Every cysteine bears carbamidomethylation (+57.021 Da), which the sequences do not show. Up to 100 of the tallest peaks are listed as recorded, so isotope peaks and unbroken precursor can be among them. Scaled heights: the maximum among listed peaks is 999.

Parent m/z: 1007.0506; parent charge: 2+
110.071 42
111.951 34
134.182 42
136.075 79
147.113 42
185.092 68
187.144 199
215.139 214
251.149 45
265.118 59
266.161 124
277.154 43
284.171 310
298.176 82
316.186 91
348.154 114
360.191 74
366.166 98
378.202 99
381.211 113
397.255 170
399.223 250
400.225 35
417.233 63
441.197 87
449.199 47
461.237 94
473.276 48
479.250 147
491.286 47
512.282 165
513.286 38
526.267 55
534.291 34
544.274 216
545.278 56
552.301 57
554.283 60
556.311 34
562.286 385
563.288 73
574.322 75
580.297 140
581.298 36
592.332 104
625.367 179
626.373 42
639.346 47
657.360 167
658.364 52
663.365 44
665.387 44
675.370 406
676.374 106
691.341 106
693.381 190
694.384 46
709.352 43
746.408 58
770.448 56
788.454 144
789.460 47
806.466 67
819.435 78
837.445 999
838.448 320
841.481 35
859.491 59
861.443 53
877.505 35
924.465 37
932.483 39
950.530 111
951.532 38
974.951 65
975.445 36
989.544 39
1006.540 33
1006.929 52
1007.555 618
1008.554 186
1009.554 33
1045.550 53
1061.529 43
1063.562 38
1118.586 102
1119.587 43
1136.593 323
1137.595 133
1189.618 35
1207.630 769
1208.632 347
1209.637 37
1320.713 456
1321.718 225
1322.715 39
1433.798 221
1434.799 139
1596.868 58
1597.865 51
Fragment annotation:
ion	m/z
y(1)	147.113
y(2)	284.171
y(3)	397.255
y(4)	512.282
y(5)	625.367
y(7)	837.445
y(8)	950.530
y(10)	1136.593
y(11)	1207.630
y(12)	1320.713
y(13)	1433.798
y(14)	1596.868
b(2)	215.139
b(3)	316.186
b(4)	417.233
b(5)	580.297
b(6)	693.381
b(7)	806.466
b(8)	877.505
b(10)	1063.562
y(2)-H2O	266.161
y(7)-H2O	819.435
y(9)-H2O	989.544
y(10)-H2O	1118.586
y(11)-H2O	1189.618
b(3)-H2O	298.176
b(4)-H2O	399.223
b(5)-H2O	562.286
b(6)-H2O	675.370
b(7)-H2O	788.454
b(8)-H2O	859.491
b(10)-H2O	1045.550
a(2)	187.144
a(5)	552.301
a(6)	665.387
IH internal	251.149
TY internal	265.118
YL internal	277.154
TTY-H2O internal	348.154
TYL-H2O internal	360.191
TTY internal	366.166
TYL internal	378.202
PDID internal	441.197
ITTY internal	479.250
TYLI internal	491.286
PDIDI internal	554.283
PDIDIH internal	691.341
imm H	110.071
imm Y	136.075
b(4)-H2O iso1	400.225
y(4) iso1	513.286
b(5)-H2O iso1	563.288
b(5) iso1	581.298
y(5) iso1	626.373
b(6)-H2O iso1	676.374
b(6) iso1	694.384
b(7)-H2O iso1	789.460
y(7) iso1	838.448
y(8) iso1	951.532
y(10)-H2O iso1	1119.587
y(10) iso1	1137.595
y(11) iso1	1208.632
y(11) iso2	1209.637
y(12) iso1	1321.718
y(12) iso2	1322.715
y(13) iso1	1434.799
y(14) iso1	1597.865
Interpretation: TITTYLIAEGIPDIDIHK, probability 99%
PTMs: none | Chemical formula: C92H149N21O29 | Precursor error: +1.8 ppm | Intensity explained: 78% | Bond coverage: 14 of 17 | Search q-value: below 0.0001

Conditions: Organism of origin: Marchantia polymorpha. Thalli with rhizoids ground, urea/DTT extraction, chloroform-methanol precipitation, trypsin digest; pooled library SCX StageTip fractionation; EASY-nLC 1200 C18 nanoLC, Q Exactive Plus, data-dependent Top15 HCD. The sample: run type: fraction series; material: thallus with rhizoids; pooled conditions: Tak-1, Tak-2, Mpfer-1, Mpmri-1; extract: strong cation exchange fractionation; fraction: SCX fraction 8. Digestion was done with trypsin. Data were collected with HCD fragmentation on Q Exactive Plus.